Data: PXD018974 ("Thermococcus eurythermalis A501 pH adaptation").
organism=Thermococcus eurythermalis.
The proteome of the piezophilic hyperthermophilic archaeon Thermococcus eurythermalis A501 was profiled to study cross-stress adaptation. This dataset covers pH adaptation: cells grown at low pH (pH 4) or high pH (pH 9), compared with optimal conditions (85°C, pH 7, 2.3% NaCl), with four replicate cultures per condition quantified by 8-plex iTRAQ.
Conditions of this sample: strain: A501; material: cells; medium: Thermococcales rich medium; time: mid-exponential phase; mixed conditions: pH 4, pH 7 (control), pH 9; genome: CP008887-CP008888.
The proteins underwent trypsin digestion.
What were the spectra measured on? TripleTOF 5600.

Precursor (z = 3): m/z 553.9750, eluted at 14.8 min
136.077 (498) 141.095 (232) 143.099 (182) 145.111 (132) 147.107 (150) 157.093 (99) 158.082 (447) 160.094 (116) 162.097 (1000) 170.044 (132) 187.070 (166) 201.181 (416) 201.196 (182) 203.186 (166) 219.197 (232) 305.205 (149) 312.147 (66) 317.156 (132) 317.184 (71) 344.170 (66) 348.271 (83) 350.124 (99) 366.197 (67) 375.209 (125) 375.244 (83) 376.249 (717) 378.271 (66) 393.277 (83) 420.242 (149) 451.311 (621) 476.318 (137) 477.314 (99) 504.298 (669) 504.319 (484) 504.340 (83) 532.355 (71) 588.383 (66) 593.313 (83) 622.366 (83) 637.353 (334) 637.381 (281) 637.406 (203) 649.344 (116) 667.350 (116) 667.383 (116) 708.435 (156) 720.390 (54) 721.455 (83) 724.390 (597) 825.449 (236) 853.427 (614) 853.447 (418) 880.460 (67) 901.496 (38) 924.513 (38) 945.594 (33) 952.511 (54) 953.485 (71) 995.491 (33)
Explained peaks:
  451.31 y1 +K(itraq8)
  637.38 y3 +GE
  708.44 y4 +A
  376.25 b1 +(itraq8)-A
  504.32 b2 +Q
  667.38 b3 +Y
  724.39 b4 +G
  853.43 b5 +E
  952.51 b6 +V
  649.34 b3-H2O
  476.32 a2
  825.45 a5
  924.51 a6
  136.08 immonium Y
Sequence: (itraq8)-AQYGEVAGEK(itraq8) - 0.99
Formula: C59[13C]14H118N18[15N]2O23 | Calculated mass: 1658.9089 Da | Cleavages seen: 8 of 9 | Source protein: Inosine-5-monophosphate dehydrogenase (TEU_07645, A0A097QUQ9) | Protein positions: 193-202 | Precursor neutral mass: 1658.903 Da